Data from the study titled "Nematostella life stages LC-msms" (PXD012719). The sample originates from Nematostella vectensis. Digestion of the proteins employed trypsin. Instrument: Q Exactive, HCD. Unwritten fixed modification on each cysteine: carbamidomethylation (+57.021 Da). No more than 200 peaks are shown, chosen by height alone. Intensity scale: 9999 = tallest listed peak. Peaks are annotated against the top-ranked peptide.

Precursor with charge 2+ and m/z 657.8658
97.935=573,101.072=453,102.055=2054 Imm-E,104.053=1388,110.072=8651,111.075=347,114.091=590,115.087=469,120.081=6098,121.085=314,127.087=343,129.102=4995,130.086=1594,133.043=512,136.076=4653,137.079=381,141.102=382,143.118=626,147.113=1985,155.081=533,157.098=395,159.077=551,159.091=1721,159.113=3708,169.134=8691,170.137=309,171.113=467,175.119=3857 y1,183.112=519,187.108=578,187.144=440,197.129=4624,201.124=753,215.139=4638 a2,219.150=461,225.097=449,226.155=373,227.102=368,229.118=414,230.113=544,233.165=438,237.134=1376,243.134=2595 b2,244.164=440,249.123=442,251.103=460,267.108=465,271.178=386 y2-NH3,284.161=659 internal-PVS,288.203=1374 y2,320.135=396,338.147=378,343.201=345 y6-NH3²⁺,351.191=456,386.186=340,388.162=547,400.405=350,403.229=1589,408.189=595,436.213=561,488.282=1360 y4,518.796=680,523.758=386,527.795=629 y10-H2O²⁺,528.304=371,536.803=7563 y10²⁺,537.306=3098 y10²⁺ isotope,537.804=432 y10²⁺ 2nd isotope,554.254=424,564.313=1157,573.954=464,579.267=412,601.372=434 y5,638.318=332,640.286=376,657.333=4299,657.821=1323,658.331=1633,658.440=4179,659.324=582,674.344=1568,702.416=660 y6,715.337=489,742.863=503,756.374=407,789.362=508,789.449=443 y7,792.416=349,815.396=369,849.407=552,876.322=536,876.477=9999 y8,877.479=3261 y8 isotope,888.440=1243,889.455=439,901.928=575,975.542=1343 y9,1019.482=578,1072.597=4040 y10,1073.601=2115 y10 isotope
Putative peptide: LEPVSSTLAELR
Confidence: 99%
Elemental formula: C57H99N15O20
Error: -1.5 ppm
Bond coverage: 9 of 11
Observed mass: 1313.717 Da
Residues whose order the peaks leave open: L1-E2, A9-E10